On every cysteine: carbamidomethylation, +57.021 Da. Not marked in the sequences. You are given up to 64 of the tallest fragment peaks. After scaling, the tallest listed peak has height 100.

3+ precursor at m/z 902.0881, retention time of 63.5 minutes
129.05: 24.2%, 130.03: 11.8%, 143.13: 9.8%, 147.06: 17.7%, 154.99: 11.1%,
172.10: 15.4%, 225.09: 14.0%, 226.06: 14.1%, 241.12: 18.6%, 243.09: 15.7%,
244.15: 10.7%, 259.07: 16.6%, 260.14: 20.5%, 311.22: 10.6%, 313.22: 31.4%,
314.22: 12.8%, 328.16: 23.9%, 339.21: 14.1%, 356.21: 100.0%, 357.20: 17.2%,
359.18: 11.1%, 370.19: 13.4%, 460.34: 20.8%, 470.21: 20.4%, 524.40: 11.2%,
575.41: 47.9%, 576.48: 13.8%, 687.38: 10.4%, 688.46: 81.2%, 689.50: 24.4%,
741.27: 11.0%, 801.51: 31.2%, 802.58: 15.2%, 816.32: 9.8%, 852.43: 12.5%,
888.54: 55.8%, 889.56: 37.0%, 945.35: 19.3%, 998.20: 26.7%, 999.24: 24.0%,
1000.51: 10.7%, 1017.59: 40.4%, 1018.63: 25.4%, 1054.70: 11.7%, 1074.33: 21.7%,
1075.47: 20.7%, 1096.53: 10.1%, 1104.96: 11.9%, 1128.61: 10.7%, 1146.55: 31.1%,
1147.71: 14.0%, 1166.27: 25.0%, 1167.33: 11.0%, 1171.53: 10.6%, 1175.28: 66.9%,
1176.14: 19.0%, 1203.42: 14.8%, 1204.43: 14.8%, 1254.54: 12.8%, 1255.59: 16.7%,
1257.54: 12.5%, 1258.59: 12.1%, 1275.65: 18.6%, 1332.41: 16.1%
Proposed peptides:
  (carb)-KAIPAGCGDEEEEEEESILDTVLK (confidence 0.85)
  K(carb)AIPAGCGDEEEEEEESILDTVLK (confidence 0.05)
The doubt is over which residue is modified.
Modified residues: carbamylation on the N-terminus
Chemical formula: C112H182N28O47S
Explained intensity: 60%
Bond coverage: 17 of 23
Protein: Complexin-2 (Cplx2, P84086)
Organism: Mus musculus
Neutral mass: 2703.242 Da
Order not shown by the fragments: P4-A5, G6-C7, G8-E11
Peaks accounted for (top candidate): {"147.06": "y1", "172.10": "b1", "225.09": "b2-H2O", "243.09": "b2", "260.14": "y2", "328.16": "a3", "339.21": "b3-NH3", "356.21": "b3", "357.20": "b3+i", "359.18": "y3", "460.34": "y4", "524.40": "b5", "575.41": "y5", "576.48": "y5+i", "688.46": "y6", "689.50": "y6+i", "741.27": "b7", "801.51": "y7", "802.58": "y7+i", "888.54": "y8", "889.56": "y8+i", "1017.59": "y9", "1018.63": "y9+i", "1128.61": "y10-H2O", "1146.55": "y10", "1147.71": "y10+i", "1171.53": "b11", "1175.28": "y21(2+)", "1275.65": "y11"}

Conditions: The sample was obtained from Mus musculus. Proteins were proteolysed with trypsin. The mass spectrometer used was Orbitrap Fusion ETD, with HCD as the fragmentation method. Fragment masses are of low resolution, good to about 0.5 m/z.